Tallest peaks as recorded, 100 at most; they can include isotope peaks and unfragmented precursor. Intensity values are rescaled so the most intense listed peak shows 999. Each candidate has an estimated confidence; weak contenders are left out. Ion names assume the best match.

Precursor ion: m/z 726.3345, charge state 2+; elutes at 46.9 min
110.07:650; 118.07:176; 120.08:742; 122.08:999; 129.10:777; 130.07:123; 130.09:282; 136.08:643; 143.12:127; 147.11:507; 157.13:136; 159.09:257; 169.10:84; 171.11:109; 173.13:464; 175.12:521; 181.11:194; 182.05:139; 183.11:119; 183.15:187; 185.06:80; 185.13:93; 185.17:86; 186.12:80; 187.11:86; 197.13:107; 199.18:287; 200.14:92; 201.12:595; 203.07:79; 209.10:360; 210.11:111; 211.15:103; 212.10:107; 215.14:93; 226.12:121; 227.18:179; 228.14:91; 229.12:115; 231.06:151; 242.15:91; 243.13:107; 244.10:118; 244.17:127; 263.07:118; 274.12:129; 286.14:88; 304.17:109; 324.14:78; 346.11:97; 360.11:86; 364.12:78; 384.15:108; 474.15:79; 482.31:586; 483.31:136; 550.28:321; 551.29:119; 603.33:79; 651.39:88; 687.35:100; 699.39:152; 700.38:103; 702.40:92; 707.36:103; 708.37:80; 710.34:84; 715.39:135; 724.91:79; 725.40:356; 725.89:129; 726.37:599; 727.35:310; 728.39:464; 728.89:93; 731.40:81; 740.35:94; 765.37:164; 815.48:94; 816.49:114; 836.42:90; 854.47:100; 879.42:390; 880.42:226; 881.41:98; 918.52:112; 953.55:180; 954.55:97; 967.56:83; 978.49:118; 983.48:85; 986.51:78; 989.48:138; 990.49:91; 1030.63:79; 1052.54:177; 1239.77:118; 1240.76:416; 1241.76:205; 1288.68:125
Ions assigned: y1-H2O (129.10); y1 (147.11); y1-NH3 (130.09); y9 (989.48); b2 (263.07); b3-H2O (346.11); y7 (731.40); b3 (364.12)
First choice: DM(+15.99)TVEEAVDLADK
Conf.: 90%
Elemental formula: C59H98N14O26S
Precursor error: +3.2 ppm
Explained intensity: 11%
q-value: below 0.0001
Order taken from the database: D1-M2, A7-D12

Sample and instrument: Protease used: trypsin. Fragment ions were generated by HCD.